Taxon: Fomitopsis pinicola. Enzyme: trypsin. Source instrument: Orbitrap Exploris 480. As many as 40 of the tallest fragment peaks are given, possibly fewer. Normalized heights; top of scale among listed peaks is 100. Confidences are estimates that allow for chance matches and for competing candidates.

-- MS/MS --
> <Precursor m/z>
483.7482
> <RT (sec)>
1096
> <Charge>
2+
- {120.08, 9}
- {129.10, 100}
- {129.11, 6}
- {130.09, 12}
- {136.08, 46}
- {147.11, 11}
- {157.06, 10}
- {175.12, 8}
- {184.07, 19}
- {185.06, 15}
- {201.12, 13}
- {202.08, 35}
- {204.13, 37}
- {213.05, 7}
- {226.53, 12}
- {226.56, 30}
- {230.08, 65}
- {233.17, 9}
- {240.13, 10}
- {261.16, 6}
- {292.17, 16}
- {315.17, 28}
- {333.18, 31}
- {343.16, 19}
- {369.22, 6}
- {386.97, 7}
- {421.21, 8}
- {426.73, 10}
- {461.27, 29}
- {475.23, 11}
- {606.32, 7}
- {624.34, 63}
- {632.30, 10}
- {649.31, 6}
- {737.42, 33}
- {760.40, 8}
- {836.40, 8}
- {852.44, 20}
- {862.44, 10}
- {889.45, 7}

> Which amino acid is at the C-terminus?
Lysine (K)

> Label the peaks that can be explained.
147.11 (y1 +K); 204.13 (y2 +G); 333.18 (y3 +E); 461.27 (y4 +K); 624.34 (y5 +Y); 737.42 (y6 +L); 369.22 (y6^2); 852.44 (y7 +D); 426.73 (y7^2); 230.08 (b2 +ND); 343.16 (b3 +L); 129.10 (y1-H2O); 130.09 (y1-NH3); 606.32 (y5-H2O); 213.05 (b2-NH3); 202.08 (a2); 315.17 (a3); 475.23 (precursor-NH3^2); 292.17 (internal YK); 421.21 (internal YKE); 136.08 (immonium Y)

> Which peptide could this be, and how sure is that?
#1 NDLYKEGK (99%)

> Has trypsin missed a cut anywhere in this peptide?
1, after K5.

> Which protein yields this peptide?
NADP-dependent oxidoreductase domain-containing protein (FOMPIDRAFT_1124669, S8FCD8, Fomitopsis schrenkii), residues 142 to 149 (other genes whose proteins hold it: 1).